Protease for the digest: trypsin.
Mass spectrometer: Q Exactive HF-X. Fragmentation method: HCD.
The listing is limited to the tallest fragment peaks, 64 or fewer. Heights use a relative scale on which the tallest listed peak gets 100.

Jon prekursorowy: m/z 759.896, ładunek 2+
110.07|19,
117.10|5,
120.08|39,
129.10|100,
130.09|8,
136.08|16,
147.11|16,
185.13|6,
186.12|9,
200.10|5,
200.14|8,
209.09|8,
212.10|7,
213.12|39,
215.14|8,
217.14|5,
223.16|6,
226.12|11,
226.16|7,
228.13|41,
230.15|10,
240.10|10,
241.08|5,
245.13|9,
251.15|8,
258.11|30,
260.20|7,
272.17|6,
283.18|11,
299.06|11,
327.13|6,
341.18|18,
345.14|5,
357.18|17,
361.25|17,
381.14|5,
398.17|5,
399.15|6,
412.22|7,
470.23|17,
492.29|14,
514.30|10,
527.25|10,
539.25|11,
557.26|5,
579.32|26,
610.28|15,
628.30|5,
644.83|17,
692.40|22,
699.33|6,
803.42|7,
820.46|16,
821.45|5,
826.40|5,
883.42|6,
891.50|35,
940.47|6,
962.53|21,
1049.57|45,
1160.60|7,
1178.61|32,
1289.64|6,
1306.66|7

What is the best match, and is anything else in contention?
1. (ac)-AVQESAAQLSMTLK: confident

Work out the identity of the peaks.
y1 at 147.11, y2 at 260.20, y3 at 361.25, y4 at 492.29, y5 at 579.32, y6 at 692.40, y7 at 820.46, y8 at 891.50, y9 at 962.53, y10 at 1049.57, y11 at 1178.61, y12 at 1306.66, b2 at 213.12, b3 at 341.18, b5 at 557.26, b6 at 628.30, b7 at 699.33, b9 at 940.47, y1-18 at 129.10, y1-17 at 130.09, y11-18 at 1160.60, y12-17 at 1289.64, y12-18^2+ at 644.83, b5-18 at 539.25, b6-18 at 610.28, a2 at 185.13, int. AQ at 200.10, int. VQ-28 at 200.14, int. TL at 215.14, int. VQ at 228.13, int. QE-18 at 240.10, int. QE at 258.11, int. QES-18 at 327.13, int. QES at 345.14, int. VQE at 357.18

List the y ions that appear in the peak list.
y1, y2, y3, y4, y5, y6, y7, y8, y9, y10, y11 and y12.

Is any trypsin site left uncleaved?
It has none.

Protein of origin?
E3 ubiquitin-protein transferase MAEA (Maea, Q4VC33), residues 2 to 15.

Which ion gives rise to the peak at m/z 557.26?
The peak at m/z 557.26 is the ion b5, which here means the first 5 residues (AVQES), charge 1+.